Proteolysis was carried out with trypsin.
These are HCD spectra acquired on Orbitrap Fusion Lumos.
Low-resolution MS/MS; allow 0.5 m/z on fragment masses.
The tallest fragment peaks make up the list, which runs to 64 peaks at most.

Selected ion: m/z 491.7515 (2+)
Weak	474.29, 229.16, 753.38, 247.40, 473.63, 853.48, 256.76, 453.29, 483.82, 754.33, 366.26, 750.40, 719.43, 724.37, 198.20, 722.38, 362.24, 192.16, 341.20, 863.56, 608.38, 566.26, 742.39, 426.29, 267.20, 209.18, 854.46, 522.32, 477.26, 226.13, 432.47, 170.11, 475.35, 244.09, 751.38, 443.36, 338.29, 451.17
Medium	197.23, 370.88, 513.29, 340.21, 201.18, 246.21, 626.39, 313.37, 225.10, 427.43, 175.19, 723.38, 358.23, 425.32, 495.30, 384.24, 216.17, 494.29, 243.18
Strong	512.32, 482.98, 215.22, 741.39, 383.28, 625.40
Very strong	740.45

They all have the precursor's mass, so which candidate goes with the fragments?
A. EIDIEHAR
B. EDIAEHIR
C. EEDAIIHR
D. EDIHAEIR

The answer is A, EIDIEHAR. Matched fragment ions of the b and y series: 13 for A, 7 for B, 6 for C and 8 for D.

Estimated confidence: very high
Marked peaks: 175.19 -> y1 | 246.21 -> y2 | 383.28 -> y3 | 512.32 -> y4 | 256.76 -> y4++ | 625.40 -> y5 | 313.37 -> y5++ | 740.45 -> y6 | 370.88 -> y6++ | 853.48 -> y7 | 427.43 -> y7++ | 243.18 -> b2 | 358.23 -> b3 | 229.16 -> y2-NH3 | 366.26 -> y3-NH3 | 494.29 -> y4-H2O | 495.30 -> y4-NH3 | 722.38 -> y6-H2O | 723.38 -> y6-NH3 | 225.10 -> b2-H2O | 340.21 -> b3-H2O | 453.29 -> b4-H2O | 719.43 -> b6-H2O | 215.22 -> a2 | 482.98 -> prec-H2O++ | 384.24 -> y3 isotope | 513.29 -> y4 isotope | 626.39 -> y5 isotope | 724.37 -> y6-NH3 isotope | 741.39 -> y6 isotope | 854.46 -> y7 isotope